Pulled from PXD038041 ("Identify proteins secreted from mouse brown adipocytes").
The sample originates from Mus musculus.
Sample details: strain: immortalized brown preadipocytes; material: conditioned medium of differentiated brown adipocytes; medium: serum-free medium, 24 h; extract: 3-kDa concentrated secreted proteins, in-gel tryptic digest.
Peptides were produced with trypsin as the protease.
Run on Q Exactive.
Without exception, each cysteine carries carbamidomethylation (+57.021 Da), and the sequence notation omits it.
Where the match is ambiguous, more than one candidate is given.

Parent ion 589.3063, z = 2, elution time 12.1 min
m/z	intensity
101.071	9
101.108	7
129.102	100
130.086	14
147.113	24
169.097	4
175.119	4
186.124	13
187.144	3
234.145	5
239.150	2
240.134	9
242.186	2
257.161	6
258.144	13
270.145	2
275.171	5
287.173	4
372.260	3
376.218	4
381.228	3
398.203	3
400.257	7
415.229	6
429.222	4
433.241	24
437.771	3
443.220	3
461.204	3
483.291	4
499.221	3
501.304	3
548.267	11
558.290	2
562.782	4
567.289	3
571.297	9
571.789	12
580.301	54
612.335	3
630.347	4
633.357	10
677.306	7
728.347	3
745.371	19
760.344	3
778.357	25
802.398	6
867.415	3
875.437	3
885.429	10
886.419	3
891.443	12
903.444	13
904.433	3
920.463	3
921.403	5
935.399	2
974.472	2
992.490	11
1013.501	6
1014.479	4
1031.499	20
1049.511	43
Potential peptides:
#1 KGTLTEDGTQK (0.99)
Formula: C48H84N14O20
Intensity explained: 82%
Protein match: Coagulation factor V (F5, O88783)
Protein positions: 194-204
Taxon: Mus musculus
Fragment annotation:
- y1-H2O, 129.102
- parent-H2O++, 580.301
- y10, 1049.511
- y7, 778.357
- y4, 433.241
- y1, 147.113
- b10, 1031.499
- b7, 745.371
- y1-NH3, 130.086
- b2, 186.124
- y2-NH3, 258.144
- b9, 903.444
- y8, 891.443
- y9, 992.490
- y5, 548.267
- b9-H2O, 885.429
- imm(Q), 101.071
- b4, 400.257
- y6, 677.306
- a1, 101.108
- y4-H2O, 415.229
- y2-H2O, 257.161
- b8, 802.398
- y2, 275.171
- b6, 630.347
- b3, 287.173
- y3, 376.218
- b2-NH3, 169.097
- b10-NH3, 1014.479
- b5-H2O, 483.291
- y7-H2O, 760.344
- b5, 501.304
- a4, 372.260
- b9-H2O++, 443.220
- b9-NH3, 886.419
- b6-H2O, 612.335
- b7-NH3, 728.347
- b3-NH3, 270.145
- y9-H2O, 974.472